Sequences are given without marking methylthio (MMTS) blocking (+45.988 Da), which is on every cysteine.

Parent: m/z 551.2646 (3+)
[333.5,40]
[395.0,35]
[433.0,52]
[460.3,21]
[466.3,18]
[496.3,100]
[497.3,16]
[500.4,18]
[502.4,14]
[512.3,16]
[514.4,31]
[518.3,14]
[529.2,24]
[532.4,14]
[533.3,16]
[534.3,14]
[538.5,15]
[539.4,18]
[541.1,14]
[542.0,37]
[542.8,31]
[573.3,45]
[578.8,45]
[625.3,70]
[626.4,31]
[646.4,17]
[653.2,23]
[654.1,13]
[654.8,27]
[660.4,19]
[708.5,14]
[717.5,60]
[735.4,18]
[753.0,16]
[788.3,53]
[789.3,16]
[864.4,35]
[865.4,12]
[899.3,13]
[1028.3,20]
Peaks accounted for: 395.0: y6 2+, 433.0: b8 2+, 496.3: y4, 497.3: y4 13C, 502.4: y13 3+, 514.4: b9 2+, 578.8: b10 2+, 625.3: y5, 626.4: y5 13C, 653.2: y11 2+, 660.4: b11 2+, 708.5: y12-H2O 2+, 717.5: y12 2+, 735.4: b7, 753.0: y13 2+, 788.3: y6, 789.3: y6 13C, 864.4: b8, 865.4: b8 13C
What it could be:
1. FAKPGSFEYEYGTR (99%)
Mods: none
Chemical formula: C77H106N18O23
Calculated monoisotopic mass: 1650.7678 Da
Precursor mass error: +2.5 ppm
Matched intensity: 60%
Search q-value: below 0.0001
Protein: RRM domain-containing protein (BEMITA_LOCUS9693, A0A9P0AGH0)
Location: 309-322
Precursor neutral mass: 1650.772 Da

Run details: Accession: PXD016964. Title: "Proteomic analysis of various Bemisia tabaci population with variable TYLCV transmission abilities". The sample material stems from Bemisia tabaci. Proteins were digested with trypsin. Spectrometer: LTQ Orbitrap Velos. Fragments were measured at unit resolution, so match them within 0.5 m/z.